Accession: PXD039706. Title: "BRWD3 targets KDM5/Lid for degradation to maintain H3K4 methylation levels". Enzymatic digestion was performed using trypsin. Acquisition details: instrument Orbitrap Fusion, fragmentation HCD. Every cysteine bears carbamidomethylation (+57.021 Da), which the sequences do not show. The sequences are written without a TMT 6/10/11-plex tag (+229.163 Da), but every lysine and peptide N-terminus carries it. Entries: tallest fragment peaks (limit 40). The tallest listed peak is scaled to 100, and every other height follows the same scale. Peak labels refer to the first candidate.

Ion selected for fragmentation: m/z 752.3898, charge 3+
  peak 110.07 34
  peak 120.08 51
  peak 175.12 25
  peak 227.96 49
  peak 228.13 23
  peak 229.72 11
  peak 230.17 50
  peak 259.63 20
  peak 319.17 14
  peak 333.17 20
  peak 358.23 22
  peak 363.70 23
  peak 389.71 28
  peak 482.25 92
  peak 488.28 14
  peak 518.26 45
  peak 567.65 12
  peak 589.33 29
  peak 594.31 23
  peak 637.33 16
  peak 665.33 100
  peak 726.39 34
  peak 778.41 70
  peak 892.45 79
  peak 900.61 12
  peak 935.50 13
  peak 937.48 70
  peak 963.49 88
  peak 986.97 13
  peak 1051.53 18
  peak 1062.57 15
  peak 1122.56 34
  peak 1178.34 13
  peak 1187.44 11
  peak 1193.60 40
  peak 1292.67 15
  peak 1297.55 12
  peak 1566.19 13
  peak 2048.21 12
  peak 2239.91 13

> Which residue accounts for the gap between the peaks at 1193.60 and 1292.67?
gap=99.07; residue=valine (V); residue mass=99.07

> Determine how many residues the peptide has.
It has 18 residues.

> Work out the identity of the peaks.
175.12 -> y1 +R, 488.28 -> y4 +EAL, 589.33 -> y5 +T, 726.39 -> y6 +H, 363.70 -> y6^2, 937.48 -> y8 +PN, 1051.53 -> y9 +N, 1122.56 -> y10 +A, 1193.60 -> y11 +A, 1292.67 -> y12 +V, 358.23 -> b1 +Q, 518.26 -> b2 +C, 665.33 -> b3 +F, 778.41 -> b4 +L, 892.45 -> b5 +N, 963.49 -> b6 +A, 1062.57 -> b7 +V, 637.33 -> a3, 935.50 -> a6, 228.13 -> internal-LN, 110.07 -> H immonium, 120.08 -> F immonium, 230.17 -> tag ion

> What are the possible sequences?
QCFLNAVAANPNHTEALR
P(correct): 99%
Also possible: -

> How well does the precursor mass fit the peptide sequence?
Calculated m/z 752.3899 implies an error of -0.2 ppm.

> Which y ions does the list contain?
y1, y4, y5, y6, y8, y9, y10, y11 and y12.

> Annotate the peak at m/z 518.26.
The peak at m/z 518.26 is b2: the first 2 residues (QC), charge 1+.

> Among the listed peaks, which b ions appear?
b1, b2, b3, b4, b5, b6 and b7.